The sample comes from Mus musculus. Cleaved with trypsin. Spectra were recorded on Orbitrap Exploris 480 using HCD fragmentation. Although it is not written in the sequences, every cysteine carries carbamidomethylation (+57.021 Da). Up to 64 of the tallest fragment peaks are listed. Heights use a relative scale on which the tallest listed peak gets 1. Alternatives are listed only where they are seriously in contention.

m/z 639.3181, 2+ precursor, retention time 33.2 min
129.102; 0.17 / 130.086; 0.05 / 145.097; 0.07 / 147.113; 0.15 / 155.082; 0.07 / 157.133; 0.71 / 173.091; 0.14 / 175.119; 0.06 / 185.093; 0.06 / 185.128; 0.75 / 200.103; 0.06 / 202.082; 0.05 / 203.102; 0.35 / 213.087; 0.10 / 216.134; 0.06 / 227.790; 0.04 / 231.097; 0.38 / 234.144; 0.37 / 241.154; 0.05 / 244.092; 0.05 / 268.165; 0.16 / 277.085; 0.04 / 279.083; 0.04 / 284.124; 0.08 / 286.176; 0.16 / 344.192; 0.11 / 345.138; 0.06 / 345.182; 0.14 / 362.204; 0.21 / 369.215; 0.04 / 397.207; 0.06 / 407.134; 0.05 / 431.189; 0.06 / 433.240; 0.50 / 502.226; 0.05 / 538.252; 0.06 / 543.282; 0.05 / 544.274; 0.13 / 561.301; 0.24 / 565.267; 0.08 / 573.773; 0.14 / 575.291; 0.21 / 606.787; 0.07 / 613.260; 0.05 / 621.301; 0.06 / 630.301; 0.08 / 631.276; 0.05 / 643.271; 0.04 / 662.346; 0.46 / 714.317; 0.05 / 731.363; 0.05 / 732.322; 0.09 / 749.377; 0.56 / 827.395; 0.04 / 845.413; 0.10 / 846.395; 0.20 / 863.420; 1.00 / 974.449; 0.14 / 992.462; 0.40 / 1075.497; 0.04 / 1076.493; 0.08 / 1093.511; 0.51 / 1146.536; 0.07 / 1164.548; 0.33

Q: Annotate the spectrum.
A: [(147.11, "y1 +K"), (234.14, "y2 +S"), (362.20, "y3 +Q"), (433.24, "y4 +A"), (561.30, "y5 +Q"), (662.35, "y6 +T"), (749.38, "y7 +S"), (863.42, "y8 +N"), (992.46, "y9 +E"), (1093.51, "y10 +T"), (1164.55, "y11 +A"), (185.13, "b2 +IA"), (286.18, "b3 +T"), (129.10, "y1-H2O"), (130.09, "y1-NH3"), (216.13, "y2-H2O"), (344.19, "y3-H2O"), (544.27, "y5-NH3"), (731.36, "y7-H2O"), (846.40, "y8-NH3"), (974.45, "y9-H2O"), (1075.50, "y10-H2O"), (1076.49, "y10-NH3"), (538.25, "y10-H2O^2"), (1146.54, "y11-H2O"), (573.77, "y11-H2O^2"), (268.17, "b3-H2O"), (397.21, "b4-H2O"), (827.40, "b8-H2O"), (157.13, "a2"), (145.10, "int AT-CO"), (155.08, "int AT-H2O"), (173.09, "int AT"), (200.10, "int QA"), (202.08, "int NS"), (203.10, "int TE-CO"), (213.09, "int TE-H2O"), (231.10, "int TE"), (244.09, "int EN"), (345.14, "int TEN"), (431.19, "int NSTQ")]

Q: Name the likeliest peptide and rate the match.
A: IATENSTQAQSK - 0.99

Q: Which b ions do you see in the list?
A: b2 and b3.

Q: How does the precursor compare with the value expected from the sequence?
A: Error in ppm: -3.3 (calculated m/z 639.3202).

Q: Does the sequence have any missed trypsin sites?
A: No site was missed.